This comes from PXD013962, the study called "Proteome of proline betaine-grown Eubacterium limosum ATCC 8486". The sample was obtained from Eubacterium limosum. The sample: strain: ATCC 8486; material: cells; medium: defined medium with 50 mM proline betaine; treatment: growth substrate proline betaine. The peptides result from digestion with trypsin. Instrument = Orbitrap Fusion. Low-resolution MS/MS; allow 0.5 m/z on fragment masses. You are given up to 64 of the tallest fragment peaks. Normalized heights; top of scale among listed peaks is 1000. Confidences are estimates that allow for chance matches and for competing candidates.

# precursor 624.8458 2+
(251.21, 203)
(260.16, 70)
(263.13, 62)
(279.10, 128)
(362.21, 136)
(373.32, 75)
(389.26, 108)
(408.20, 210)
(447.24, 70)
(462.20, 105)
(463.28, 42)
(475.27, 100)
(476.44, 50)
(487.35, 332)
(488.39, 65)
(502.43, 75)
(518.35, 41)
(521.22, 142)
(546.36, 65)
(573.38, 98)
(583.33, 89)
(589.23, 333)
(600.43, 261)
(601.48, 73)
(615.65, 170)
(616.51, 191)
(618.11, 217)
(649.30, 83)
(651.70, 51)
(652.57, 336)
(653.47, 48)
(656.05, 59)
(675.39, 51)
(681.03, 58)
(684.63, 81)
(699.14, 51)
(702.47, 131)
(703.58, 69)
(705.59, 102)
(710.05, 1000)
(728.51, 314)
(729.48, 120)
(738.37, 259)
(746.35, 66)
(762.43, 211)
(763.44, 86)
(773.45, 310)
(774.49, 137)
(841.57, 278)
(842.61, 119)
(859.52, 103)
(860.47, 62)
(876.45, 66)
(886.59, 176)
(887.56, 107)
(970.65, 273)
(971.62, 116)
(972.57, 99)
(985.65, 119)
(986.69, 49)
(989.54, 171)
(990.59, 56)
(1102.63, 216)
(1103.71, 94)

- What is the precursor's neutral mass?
  First m/z − 1.00728, then × 2: 1247.677 Da.

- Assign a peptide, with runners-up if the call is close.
  DYELQLNILK (99%)

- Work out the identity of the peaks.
  - 251.21: a2
- 260.16: y2
- 279.10: b2
- 373.32: y3
- 408.20: b3
- 487.35: y4
- 488.39: y4 isotope
- 521.22: b4
- 600.43: y5
- 601.48: y5 isotope
- 649.30: b5
- 728.51: y6
- 729.48: y6 isotope
- 762.43: b6
- 763.44: b6 isotope
- 841.57: y7
- 842.61: y7 isotope
- 876.45: b7
- 970.65: y8
- 971.62: y8 isotope
- 989.54: b8
- 990.59: b8 isotope
- 1102.63: b9
- 1103.71: b9 isotope

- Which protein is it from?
  4Fe-4S ferredoxin (B2M23_08230, A0AAC9QTU3), residues 25 to 34; number of other genes with the same peptide: 1.

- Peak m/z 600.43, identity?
  The identity of the m/z 600.43 peak is y5: the last 5 residues (LNILK), charge 1+.

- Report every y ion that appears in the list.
  y2, y3, y4, y5, y6, y7 and y8.